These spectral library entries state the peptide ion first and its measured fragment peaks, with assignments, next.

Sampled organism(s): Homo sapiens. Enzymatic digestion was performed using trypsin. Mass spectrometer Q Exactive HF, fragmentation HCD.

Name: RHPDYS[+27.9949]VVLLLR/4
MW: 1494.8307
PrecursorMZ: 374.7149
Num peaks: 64
120.08 6
129.10 3
136.08 7 imm(Y)
139.10 3
147.11 3
156.11 5
158.09 7 y1-NH3
175.12 37 y1
181.09 2
199.18 13
209.10 2
213.09 4
219.08 3
227.17 8
233.09 2
233.16 5
246.15 2
253.63 12 b4²⁺
261.16 2
271.18 11 y2-NH3
271.98 4
285.01 4
286.01 19
287.01 40
288.01 50
288.20 31 y2
289.00 13
294.17 12 b2
302.06 3
305.02 3
306.02 4
312.16 2
321.16 5
332.16 2
335.16 5 b5²⁺
356.07 8
357.07 8
358.07 100
359.06 36
360.66 2
369.67 59
384.26 3 y3-NH3
389.19 5
392.67 4 b6²⁺
401.23 3
401.29 52 y3
417.19 14
418.18 2
419.20 6
428.21 3
432.17 3
445.17 6
497.34 3 y4-NH3
502.28 8
506.25 13 b4
514.37 42 y4
530.27 16
613.44 3 y5
738.33 48
756.34 3 a6
784.34 8 b6
855.41 15 a7
883.41 15 b7
982.46 3 b8
Confidence in the match: highly likely